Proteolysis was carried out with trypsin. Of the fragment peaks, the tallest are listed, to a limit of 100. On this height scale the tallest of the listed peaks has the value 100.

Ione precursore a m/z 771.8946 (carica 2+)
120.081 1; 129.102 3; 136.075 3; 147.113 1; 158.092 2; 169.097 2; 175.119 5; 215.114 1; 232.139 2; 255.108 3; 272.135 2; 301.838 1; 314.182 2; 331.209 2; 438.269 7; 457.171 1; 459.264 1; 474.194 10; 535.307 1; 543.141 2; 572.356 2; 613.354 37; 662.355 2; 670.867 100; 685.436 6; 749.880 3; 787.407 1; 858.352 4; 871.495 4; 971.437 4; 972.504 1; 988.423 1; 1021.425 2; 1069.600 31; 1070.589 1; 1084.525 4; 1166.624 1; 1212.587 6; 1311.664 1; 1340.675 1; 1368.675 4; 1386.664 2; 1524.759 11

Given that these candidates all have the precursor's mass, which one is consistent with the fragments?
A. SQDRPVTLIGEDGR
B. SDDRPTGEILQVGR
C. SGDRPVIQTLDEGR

(B)
How many b and y ions match? 4 for A, 18 for B and 4 for C.

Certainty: 99%
What each peak is:
* 158.092 = y1-17
* 175.119 = y1
* 215.114 = y2-17
* 232.139 = y2
* 272.135 = internal DR
* 314.182 = y3-17
* 331.209 = y3
* 457.171 = b4-17
* 459.264 = y4
* 474.194 = b4
* 535.307 = y10^2+
* 572.356 = y5
* 613.354 = y11^2+
* 662.355 = y12-17^2+
* 670.867 = y12^2+
* 685.436 = y6
* 858.352 = b8
* 871.495 = y8
* 971.437 = b9
* 1069.600 = y10
* 1084.525 = b10
* 1212.587 = b11
* 1311.664 = b12
* 1340.675 = a13
* 1368.675 = b13